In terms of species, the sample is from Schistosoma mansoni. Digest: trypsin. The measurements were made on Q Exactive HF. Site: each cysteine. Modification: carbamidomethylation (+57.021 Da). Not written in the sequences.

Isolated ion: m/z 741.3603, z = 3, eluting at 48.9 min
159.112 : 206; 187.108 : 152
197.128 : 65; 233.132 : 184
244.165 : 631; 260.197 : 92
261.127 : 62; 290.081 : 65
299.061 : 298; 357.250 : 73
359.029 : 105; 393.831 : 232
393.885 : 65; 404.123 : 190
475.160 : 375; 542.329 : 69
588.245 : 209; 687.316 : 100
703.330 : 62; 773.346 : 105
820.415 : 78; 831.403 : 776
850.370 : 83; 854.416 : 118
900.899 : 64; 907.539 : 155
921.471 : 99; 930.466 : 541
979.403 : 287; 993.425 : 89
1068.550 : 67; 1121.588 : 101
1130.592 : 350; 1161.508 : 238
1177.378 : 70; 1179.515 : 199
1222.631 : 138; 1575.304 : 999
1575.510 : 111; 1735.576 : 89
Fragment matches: y_7 (831.403), y_2 (244.165), y_8 (930.466), int(CENA) (475.160), y_10 (1130.592), b_9 (979.403), b_11-H2O (1161.508), a_2 (159.112), b_11 (1179.515), int(CEN) (404.123), b_2 (187.108), y_3 (357.250), y_5 (542.329), int(CE) (290.081), b_7 (703.330)
Suggested sequence: VSDESGKM[Oxidation]EISLVCENALPK, probability 99%
PTMs: oxidation on M8; Molecular formula: C92H156N24O35S2; Calculated mass: 2221.0606 Da; Precursor error: -0.7 ppm; Explained intensity: 53%; Bonds covered: 10 of 19; Measured neutral mass: 2221.059 Da; Order not shown by the fragments: V1-S2, D3-K7, M8-E9, C14-E15, N16-A17, P19-K20